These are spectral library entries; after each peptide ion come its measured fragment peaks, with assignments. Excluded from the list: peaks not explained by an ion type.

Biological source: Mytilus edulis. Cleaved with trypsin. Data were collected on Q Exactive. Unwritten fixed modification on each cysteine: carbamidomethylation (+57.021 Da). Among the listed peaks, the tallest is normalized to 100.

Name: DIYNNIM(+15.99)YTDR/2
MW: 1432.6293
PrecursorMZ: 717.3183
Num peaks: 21
136.075 100 imm(Y)
158.092 4 y(1)-NH3
175.118 40 y(1)
201.122 88 a(2)
229.117 22 b(2)
290.144 7 y(2)
374.166 3 b(3)-H2O
391.193 12 y(3)
392.153 8 int(YNN)
488.206 4 b(4)-H2O
554.251 26 y(4)
637.290 29 y(5)-CH4SO
701.287 26 y(5)
750.374 18 y(6)-CH4SO
814.374 16 y(6)
864.420 23 y(7)-CH4SO
928.407 15 y(7)
978.460 36 y(8)-CH4SO
1042.456 23 y(8)
1141.522 24 y(9)-CH4SO
1205.516 14 y(9)
Probability correct: 0.99

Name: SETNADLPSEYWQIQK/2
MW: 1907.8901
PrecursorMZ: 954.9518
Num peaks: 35
136.075 6 imm(Y)
159.090 4 imm(W)
185.090 3 int(PS)
186.086 4 int(NA)
189.086 5 a(2)
216.097 18 int(TN)
217.081 15 b(2)
258.143 6 y(2)-NH3
287.133 6 int(TNA)
300.120 4 b(3)-H2O
301.112 4 int(NAD)
315.144 6 int(WQ)
318.128 3 b(3)
388.255 4 y(3)
402.160 12 int(TNAD)
414.158 5 b(4)-H2O
477.196 17 int(PSEY)
478.205 6 int(YWQ)
485.200 4 b(5)-H2O
499.286 12 y(4)-NH3
503.208 7 b(5)
516.312 14 y(4)
600.221 5 b(6)-H2O
601.213 4 b(6)-NH3
618.234 5 b(6)
663.273 11 int(PSEYW)
702.392 18 y(5)
791.328 22 int(PSEYWQ)
865.459 12 y(6)
1081.530 4 y(8)
1160.571 5 y(9)-H2O
1161.548 4 y(9)-NH3
1178.581 100 y(9)
1291.664 15 y(10)
1406.693 17 y(11)
Probability correct: 0.99

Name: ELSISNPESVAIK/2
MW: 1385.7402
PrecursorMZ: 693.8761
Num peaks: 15
102.055 22 a(1)
129.102 100 y(1)-H2O
130.086 28 y(1)-NH3
147.112 45 y(1)
215.139 63 a(2)
225.123 9 b(2)-H2O
243.133 22 b(2)
312.150 18 b(3)-H2O
331.231 6 y(3)
484.237 17 int(PESVA)
743.425 47 y(7)
857.467 20 y(8)
944.511 42 y(9)
1057.585 7 y(10)
1144.603 25 y(11)
Probability correct: 0.99

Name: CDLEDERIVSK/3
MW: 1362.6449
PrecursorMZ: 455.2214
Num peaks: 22
102.055 24 imm(E)
129.102 100 y(1)-H2O
130.086 53 y(1)-NH3
133.042 46 a(1)
147.112 62 y(1)
215.139 20 y(4)-NH3++
216.133 15 y(2)-H2O
234.144 49 y(2)
276.064 37 b(2)
333.211 9 y(3)
366.222 39 y(6)++
423.737 16 y(7)++
479.255 15 y(8)-H2O++
488.257 29 y(8)++
498.302 13 int(ERIV)
544.798 18 y(9)++
602.312 16 y(10)++
713.432 14 y(6)-H2O
731.441 18 y(6)
846.468 25 y(7)
957.495 9 y(8)-H2O
975.504 26 y(8)
Probability correct: 0.95
Alternative assignments: CDLEDLREVSK (prob. 0.05)

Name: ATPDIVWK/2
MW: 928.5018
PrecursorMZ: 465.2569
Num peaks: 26
70.065 72 imm(P)
72.081 17 imm(V)
74.060 15 imm(T)
84.081 27 imm(K-NH3)
86.096 100 imm(L/I)
88.039 6 imm(D)
129.102 36 y(1)-H2O
130.085 13 y(1)-NH3
145.096 39 a(2)
147.112 22 y(1)
159.091 12 imm(W)
173.091 25 b(2)
185.091 8 int(PD-CO)
213.086 32 int(PD)
286.153 4 int(VW)
316.160 4 y(2)-NH3
326.169 32 int(PDI)
328.184 4 int(DIV)
333.190 31 y(2)
379.214 41 y(6)++
425.236 18 int(PDIV)
432.258 13 y(3)
545.341 12 y(4)
611.317 4 int(PDIVW)
660.367 26 y(5)
757.419 21 y(6)
Probability correct: 0.99